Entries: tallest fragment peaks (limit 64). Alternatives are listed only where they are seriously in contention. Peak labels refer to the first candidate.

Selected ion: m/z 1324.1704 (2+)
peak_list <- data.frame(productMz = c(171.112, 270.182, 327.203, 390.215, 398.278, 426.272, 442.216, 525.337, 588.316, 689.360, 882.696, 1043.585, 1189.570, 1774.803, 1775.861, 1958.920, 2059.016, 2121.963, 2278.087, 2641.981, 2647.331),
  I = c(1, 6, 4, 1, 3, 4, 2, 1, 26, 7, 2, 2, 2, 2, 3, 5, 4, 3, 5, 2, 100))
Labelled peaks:
390.215: y3+
588.316: y5+
689.360: y6+
1043.585: y10+
1189.570: y22++
171.112: b2+
270.182: b3+
426.272: b5+
525.337: b6+
398.278: a5+
2647.331: p+
Rank 1: GLVVGVYADEEDKNDAGILTPTGWK (confidence 90%)
Chemical formula: C118H183N29O40
Calculated monoisotopic mass: 2646.3177 Da
Measured neutral mass: 2646.326 Da
Residues the ladder does not order: G1-L2, V4-G5, Y7-D15, A16-L19, P21-T22, G23-K25

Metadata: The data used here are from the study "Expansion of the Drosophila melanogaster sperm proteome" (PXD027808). Taxon: Drosophila melanogaster. Digest: trypsin. What were the spectra measured on? Q Exactive.